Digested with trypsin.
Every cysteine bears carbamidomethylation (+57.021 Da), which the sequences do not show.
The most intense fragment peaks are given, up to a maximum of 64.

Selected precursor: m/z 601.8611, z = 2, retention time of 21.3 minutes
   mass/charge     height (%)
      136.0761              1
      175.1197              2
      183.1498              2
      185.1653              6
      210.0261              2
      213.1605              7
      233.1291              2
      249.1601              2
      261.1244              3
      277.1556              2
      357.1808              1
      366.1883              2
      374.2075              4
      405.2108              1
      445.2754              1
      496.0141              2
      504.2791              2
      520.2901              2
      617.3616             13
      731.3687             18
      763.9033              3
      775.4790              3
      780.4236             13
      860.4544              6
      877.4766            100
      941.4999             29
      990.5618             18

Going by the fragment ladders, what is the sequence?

Charge 2+ and m/z 601.8611 put the neutral mass of the precursor at 1201.708 Da.

y fragments, read from the C-terminus, starting with one water and one proton (19.018):
y1 175.1197: +156.1019 = R
y3 405.2108: +230.0911 = a gap that fits E + T, or M + V (order open)
y4 504.2791: +99.0683 = V
y5 617.3616: +113.0825 = L/I
y6 780.4236: +163.0620 = Y
y7 877.4766: +97.0530 = P
y8 990.5618: +113.0852 = L/I
Subtract the last y ion from the whole peptide (MH+): 212.15 = a gap that fits L/I + V (order open)

That gives {212.15}LPYLV{230.0911}R; these steps do not settle the rest. L is written for L/I.

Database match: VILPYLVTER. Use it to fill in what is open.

VI weighs 212.152, for the gap of 212.15.
TE weighs 230.090, for the gap of 230.0911.
Whole peptide: calculated 1201.707 Da, measured 1201.708.

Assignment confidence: 99%
Ions assigned: imm. Y at 136.0761 | y1 at 175.1197 | a2 at 185.1653 | b2 at 213.1605 | int PY-CO at 233.1291 | int YL-CO at 249.1601 | int PY at 261.1244 | int YL at 277.1556 | int LPY at 374.2075 | y3 at 405.2108 | y4 at 504.2791 | y5 at 617.3616 | y6 at 780.4236 | y7-NH3 at 860.4544 | y7 at 877.4766 | y8 at 990.5618